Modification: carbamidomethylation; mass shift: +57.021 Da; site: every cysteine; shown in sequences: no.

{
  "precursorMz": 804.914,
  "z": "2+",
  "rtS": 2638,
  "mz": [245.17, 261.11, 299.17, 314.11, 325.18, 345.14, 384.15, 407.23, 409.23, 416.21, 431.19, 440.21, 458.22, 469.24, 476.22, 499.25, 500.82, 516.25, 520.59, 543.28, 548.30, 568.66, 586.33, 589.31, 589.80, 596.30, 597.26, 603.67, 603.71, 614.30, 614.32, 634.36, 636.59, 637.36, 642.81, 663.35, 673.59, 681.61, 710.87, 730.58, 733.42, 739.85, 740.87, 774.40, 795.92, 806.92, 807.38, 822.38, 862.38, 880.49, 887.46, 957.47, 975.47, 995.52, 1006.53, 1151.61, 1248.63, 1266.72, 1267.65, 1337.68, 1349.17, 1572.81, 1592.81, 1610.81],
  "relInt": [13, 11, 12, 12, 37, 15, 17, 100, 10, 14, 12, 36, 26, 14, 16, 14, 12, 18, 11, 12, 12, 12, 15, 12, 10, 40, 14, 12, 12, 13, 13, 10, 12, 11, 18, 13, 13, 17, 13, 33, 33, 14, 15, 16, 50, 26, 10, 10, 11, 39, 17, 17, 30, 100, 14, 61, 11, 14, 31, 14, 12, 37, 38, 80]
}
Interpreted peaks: 325.18 = b4-H2O | 345.14 = internal-GTAD | 407.23 = y3 | 440.21 = b5-H2O | 458.22 = b5 | 596.30 = b7-H2O | 634.36 = y5 | 733.42 = y6 | 739.85 = y14-NH3++ | 795.92 = p-H2O++ | 880.49 = y7 | 957.47 = b10-H2O | 975.47 = b10 | 995.52 = y8 | 1151.61 = y10 | 1248.63 = y11-H2O | 1337.68 = y12
Proposed peptide: LGTADGVDFVNIYPK
Confidence: 99%
Competing matches: none close
Modified residues: none
Formula: C74H113N17O23
Monoisotopic mass: 1607.8195 Da
Cleavages seen: 7 of 14
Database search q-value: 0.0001
From protein: Endoglucanase H (CCNA_02137, A0A0H3C9N9)
Protein positions: 118-132
Organism: Caulobacter vibrioides
Measured neutral mass: 1607.813 Da
Residues whose order the peaks leave open: L1-T3, A4-D5, G6-V7, N11-I12, Y13-K15

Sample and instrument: The material is from Caulobacter vibrioides NA1000. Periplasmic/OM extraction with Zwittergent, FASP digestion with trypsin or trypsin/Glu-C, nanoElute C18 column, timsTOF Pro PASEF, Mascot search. The sample: strain: NA1000; medium: PYE. Proteins were proteolysed with trypsin. Instrument of acquisition: timsTOF Pro.